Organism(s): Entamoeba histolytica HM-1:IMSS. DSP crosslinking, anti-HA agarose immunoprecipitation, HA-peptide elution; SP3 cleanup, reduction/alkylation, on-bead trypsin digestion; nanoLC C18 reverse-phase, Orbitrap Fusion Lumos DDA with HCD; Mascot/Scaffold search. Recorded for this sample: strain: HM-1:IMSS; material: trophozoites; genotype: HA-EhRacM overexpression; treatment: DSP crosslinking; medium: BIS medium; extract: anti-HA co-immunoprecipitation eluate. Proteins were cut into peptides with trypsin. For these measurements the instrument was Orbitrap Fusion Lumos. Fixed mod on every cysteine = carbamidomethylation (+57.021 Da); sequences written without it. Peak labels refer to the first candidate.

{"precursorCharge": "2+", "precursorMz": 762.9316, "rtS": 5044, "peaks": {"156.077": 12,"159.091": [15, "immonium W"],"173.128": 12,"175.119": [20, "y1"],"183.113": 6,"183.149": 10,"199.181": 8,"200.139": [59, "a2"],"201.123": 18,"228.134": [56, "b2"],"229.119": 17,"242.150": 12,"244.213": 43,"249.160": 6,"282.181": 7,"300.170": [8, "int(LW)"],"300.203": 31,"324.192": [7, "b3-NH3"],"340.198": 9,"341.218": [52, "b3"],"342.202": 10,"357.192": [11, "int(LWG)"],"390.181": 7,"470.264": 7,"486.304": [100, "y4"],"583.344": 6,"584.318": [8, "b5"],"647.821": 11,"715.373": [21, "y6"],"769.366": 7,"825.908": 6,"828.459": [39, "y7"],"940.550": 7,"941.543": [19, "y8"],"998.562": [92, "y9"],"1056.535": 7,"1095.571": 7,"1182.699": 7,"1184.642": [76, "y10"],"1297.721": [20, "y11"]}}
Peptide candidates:
* NLLWGIINDPTIR, 0.99
PTMs: none
Molecular formula: C70H113N19O19
Monoisotopic mass: 1523.8460 Da
Explained intensity: 69%
Bonds covered: 8 of 12
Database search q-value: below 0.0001
Protein match: ADP-ribosylation factor, putative (EHI_134840, A0A8U0WPV7)
Residues: 101-113